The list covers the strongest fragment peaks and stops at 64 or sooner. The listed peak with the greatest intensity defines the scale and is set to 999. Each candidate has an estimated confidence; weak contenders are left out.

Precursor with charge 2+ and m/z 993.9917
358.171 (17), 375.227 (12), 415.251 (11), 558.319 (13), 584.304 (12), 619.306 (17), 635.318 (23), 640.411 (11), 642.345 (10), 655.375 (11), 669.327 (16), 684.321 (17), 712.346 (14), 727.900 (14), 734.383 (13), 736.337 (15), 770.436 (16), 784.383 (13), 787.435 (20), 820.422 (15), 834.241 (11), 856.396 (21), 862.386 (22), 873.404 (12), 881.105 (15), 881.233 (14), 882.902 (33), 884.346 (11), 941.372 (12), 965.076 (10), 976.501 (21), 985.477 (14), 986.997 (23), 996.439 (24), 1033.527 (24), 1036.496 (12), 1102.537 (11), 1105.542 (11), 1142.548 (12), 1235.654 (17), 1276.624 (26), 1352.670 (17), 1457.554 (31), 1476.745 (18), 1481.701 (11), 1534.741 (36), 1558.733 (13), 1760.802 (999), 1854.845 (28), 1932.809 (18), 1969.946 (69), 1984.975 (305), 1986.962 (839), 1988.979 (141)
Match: LLPEEENEGEIVEMEVK [secure]
Modifications: none
Calculated monoisotopic mass: 1985.9503 Da
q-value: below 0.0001
Stretches of unproven order: P3-E6, N7-E8, E10-I11, E15-K17
Peaks accounted for:
375.23	y(3)
635.32	y(5)
734.38	y(6)
976.50	y(8)
1033.53	y(9)
1276.62	y(11)
1760.80	y(15)
1352.67	b(12)
1481.70	b(13)
985.48	parent-NH3^2
1986.96	parent

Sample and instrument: Taxon: Phytophthora nicotianae. Sample details: material: zoospore flagella membrane fraction; time: zoospore stage; medium: V8 liquid medium, then 2% water agar for 7 days, zoospores released in water; extract: membrane-enriched (Mem-PER), SDS-PAGE gel band in-gel tryptic digest. Protease for the digest: trypsin. Instrument: timsTOF Pro.